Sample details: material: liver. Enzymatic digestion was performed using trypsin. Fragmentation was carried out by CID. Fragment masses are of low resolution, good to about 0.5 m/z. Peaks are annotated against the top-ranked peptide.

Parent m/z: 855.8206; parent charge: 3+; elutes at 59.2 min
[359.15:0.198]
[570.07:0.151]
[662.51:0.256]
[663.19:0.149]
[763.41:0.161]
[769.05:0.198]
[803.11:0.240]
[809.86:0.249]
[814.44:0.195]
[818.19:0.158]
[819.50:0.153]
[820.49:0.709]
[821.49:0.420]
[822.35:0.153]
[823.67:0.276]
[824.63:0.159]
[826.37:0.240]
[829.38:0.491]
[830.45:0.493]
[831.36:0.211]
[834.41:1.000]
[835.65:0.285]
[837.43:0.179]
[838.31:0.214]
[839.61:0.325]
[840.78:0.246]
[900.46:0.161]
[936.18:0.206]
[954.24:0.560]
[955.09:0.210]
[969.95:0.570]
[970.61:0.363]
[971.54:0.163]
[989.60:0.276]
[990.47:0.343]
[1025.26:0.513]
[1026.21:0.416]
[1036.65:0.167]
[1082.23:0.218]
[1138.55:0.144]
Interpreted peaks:
970.61	y9
1138.55	y11 +PA
570.07	y11^2+
662.51	y12^2+ +K[+57.0215]
818.19	y15^2+ +VVI
954.24	y18^2+ +GNT
989.60	y19^2+ +A
1025.26	y20^2+ +A
830.45	b9
763.41	b15^2+
831.36	b9 isotope
971.54	y9 isotope
Peptide matches:
- TAAC[+57.0215]LAAGNTVVIK[+57.0215]PAQVTPLTALK	35%